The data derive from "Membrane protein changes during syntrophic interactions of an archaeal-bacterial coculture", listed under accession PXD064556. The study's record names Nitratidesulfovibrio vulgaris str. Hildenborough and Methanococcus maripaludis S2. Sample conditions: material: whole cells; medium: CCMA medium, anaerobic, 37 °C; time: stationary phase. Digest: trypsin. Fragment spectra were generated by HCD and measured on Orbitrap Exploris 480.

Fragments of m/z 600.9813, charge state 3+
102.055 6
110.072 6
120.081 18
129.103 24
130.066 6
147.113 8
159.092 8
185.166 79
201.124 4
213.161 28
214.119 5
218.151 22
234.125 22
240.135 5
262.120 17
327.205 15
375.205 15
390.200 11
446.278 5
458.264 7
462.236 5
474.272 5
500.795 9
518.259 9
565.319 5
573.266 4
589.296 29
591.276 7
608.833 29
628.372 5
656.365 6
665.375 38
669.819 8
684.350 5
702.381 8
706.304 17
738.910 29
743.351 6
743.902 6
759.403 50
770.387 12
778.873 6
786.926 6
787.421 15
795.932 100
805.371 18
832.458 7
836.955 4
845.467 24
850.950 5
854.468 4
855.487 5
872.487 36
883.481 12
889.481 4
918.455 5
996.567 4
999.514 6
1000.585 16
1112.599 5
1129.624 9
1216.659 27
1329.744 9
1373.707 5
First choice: LREAWNLLVDEEASR (0.90)
Modified residues: none; Formula: C78H125N23O26; Monoisotopic mass: 1799.9166 Da; Precursor mass error: +3.0 ppm; Bonds covered: 5 of 14; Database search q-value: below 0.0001; From protein: ATP-dependent protease ATPase subunit HslU (hslU, Q72C17); Protein's organism: Nitratidesulfovibrio vulgaris; Neutral mass: 1799.922 Da; Stretches of unproven order: L1-L7, E12-R15
Marked peaks:
102.055 6 imm E
110.072 6 ?
120.081 18 ?
129.103 24 ?
130.066 6 ?
147.113 8 ?
159.092 8 imm W
185.166 79 ?
201.124 4 ?
213.161 28 ?
214.119 5 ?
218.151 22 ?
234.125 22 ?
240.135 5 ?
262.120 17 ?
327.205 15 ?
375.205 15 ?
390.200 11 ?
446.278 5 ?
458.264 7 ?
462.236 5 y4
474.272 5 ?
500.795 9 ?
518.259 9 ?
565.319 5 ?
573.266 4 y5-18
589.296 29 ?
591.276 7 y5
608.833 29 ?
628.372 5 ?
656.365 6 ?
665.375 38 ?
669.819 8 ?
684.350 5 ?
702.381 8 ?
706.304 17 y6
738.910 29 ?
743.351 6 ?
743.902 6 ?
759.403 50 ?
770.387 12 ?
778.873 6 ?
786.926 6 ?
787.421 15 ?
795.932 100 ?
805.371 18 y7
832.458 7 ?
836.955 4 ?
845.467 24 ?
850.950 5 ?
854.468 4 ?
855.487 5 a7
872.487 36 ?
883.481 12 b7
889.481 4 ?
918.455 5 y8
996.567 4 b8
999.514 6 ?
1000.585 16 ?
1112.599 5 ?
1129.624 9 ?
1216.659 27 ?
1329.744 9 ?
1373.707 5 ?
Looks chimeric with: LVNFLSEKLGIAQGDAK/3 at m/z 601.67, with 147.11: y1, 213.16: b2, 218.15: y2, 327.21: b3, 390.20: y4, 474.27: b4, 518.26: y5, 589.30: y6, 702.38: y7, 759.40: y8, 872.49: y9, 1000.59: y10, 1129.62: y11, 1216.66: y12, 1329.74: y13